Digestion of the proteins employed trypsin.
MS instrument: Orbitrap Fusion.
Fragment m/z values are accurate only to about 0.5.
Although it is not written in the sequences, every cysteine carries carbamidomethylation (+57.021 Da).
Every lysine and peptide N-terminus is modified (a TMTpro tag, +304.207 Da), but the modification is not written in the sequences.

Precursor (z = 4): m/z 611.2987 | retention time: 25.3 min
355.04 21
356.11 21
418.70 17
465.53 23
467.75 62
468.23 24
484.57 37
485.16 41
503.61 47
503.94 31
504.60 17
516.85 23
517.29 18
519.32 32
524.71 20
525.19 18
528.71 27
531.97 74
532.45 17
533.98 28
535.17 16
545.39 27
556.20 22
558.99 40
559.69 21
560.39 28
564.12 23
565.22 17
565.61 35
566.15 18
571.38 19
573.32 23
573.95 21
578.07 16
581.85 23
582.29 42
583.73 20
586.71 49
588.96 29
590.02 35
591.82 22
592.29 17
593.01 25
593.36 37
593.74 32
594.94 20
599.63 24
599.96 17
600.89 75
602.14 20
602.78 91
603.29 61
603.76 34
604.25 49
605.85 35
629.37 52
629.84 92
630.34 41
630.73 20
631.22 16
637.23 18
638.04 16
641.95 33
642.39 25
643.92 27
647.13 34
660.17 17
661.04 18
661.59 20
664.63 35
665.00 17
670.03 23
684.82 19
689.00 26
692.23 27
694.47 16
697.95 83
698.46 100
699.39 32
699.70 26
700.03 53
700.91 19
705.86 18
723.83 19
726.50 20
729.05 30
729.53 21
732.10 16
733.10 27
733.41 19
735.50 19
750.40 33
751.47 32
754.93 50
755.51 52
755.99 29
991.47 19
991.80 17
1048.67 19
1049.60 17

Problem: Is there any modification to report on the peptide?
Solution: No, none to report.

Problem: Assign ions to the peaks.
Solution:
519.32  y5+
750.40  y7+
991.47  y10+
524.71  y11++
593.36  y12++
705.86  y14++
755.51  y15++
566.15  b2+
629.37  b8++
697.95  b9++
726.50  b10++
754.93  b11++
503.94  b11+++ or y15+++

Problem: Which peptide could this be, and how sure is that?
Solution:
#1 TCNRPVPQHGGPSCAGDATR - very strong, 99%